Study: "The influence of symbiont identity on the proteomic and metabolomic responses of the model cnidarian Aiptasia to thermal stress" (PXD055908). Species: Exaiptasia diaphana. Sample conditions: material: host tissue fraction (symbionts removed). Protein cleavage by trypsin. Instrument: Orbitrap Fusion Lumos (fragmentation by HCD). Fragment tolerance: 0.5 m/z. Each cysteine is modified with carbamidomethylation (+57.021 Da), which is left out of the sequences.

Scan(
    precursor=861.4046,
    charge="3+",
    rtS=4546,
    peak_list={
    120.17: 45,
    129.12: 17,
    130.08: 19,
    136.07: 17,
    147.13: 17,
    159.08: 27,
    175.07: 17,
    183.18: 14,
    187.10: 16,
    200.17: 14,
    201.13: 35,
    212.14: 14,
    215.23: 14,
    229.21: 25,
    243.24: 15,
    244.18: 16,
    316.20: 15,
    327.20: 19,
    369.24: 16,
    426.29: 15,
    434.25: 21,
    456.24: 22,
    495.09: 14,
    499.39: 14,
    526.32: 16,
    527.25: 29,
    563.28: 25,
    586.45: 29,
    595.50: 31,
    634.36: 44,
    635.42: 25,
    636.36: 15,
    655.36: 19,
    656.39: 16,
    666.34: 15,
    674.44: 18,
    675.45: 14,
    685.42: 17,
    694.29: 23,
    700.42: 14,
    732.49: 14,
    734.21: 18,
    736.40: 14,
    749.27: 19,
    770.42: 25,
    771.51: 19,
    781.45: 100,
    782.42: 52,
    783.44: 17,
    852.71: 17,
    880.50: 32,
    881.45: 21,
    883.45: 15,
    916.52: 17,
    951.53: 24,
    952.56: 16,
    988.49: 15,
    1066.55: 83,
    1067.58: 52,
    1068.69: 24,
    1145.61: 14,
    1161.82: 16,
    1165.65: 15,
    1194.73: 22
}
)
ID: EVPTQEAQDFANSVDAVFAETSAR, confident
PTMs: none; Molecular formula: C110H168N30O42; Precursor error: -0.5 ppm; Backbone bonds with an ion: 11 of 23; From protein: Ras-related protein Rab-22A (A0A913WU58); Residues: 135-158; Taxon: Exaiptasia diaphana; Observed mass: 2581.192 Da
Ions assigned: 120.17 is imm. F, 175.07 is y1, 201.13 is a2, 229.21 is b2 or y2-NH3, 316.20 is y3-NH3, 434.25 is y4, 563.28 is y5, 634.36 is y6, 700.42 is b13-H2O++, 781.45 is y7, 782.42 is y7 isotope, 880.50 is y8, 881.45 is y8 isotope, 883.45 is b8, 951.53 is y9, 952.56 is y9 isotope, 1066.55 is y10, 1067.58 is y10 isotope, 1145.61 is b10, 1165.65 is y11